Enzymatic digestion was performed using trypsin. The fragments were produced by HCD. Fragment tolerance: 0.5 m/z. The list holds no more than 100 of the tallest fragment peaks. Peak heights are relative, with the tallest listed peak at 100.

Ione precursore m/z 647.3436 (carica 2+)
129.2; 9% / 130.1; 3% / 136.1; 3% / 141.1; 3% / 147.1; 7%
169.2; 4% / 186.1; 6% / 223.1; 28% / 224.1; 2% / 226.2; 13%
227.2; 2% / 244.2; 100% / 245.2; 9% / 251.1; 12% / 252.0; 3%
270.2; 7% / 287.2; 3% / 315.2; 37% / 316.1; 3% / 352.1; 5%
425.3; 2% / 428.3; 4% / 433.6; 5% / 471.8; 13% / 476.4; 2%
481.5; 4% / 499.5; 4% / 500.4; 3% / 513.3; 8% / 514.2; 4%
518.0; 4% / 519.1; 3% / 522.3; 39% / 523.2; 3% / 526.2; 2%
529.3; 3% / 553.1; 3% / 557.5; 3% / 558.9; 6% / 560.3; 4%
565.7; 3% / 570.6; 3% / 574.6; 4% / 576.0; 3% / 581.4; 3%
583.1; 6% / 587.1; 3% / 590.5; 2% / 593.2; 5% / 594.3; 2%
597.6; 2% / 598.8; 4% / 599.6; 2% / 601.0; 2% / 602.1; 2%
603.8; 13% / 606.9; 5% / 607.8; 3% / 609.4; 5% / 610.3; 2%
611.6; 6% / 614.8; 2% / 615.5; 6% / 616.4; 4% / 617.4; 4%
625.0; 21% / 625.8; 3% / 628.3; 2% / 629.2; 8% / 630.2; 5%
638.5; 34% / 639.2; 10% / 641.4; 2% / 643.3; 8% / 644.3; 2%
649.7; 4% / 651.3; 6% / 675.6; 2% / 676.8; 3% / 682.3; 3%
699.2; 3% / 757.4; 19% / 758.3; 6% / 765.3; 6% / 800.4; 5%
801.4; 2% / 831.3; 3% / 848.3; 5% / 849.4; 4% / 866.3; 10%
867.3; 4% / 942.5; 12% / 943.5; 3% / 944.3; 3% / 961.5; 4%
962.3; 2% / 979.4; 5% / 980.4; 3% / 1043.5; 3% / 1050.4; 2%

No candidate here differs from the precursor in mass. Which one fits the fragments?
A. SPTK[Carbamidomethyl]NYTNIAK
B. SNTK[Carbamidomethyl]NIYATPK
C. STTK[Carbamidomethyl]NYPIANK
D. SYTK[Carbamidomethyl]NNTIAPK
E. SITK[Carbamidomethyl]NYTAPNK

D, sequence SYTK[Carbamidomethyl]NNTIAPK.

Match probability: 90%
Annotated peaks: y1 +K (147.1), y2 +P (244.2), y3 +A (315.2), y4 +I (428.3), y5 +T (529.3), y6 +N (643.3), y7 +N (757.4), y8 +K[Carbamidomethyl] (942.5), y8²⁺ (471.8), y9 +T (1043.5), y9²⁺ (522.3), y10²⁺ +Y (603.8), b2 +SY (251.1), b3 +T (352.1), b5 +K[Carbamidomethyl]N (651.3), b6 +N (765.3), b7 +T (866.3), b8 +I (979.4), b9 +A (1050.4), y1-H2O (129.2), y2-H2O (226.2), b7-H2O (848.3), b8-H2O (961.5), a2 (223.1), parent-H2O²⁺ (638.5), immonium Y (136.1), y6 13C (644.3), y7 13C (758.3), b7 13C (867.3), y8 13C (943.5), b8-H2O 13C (962.3), b8 13C (980.4)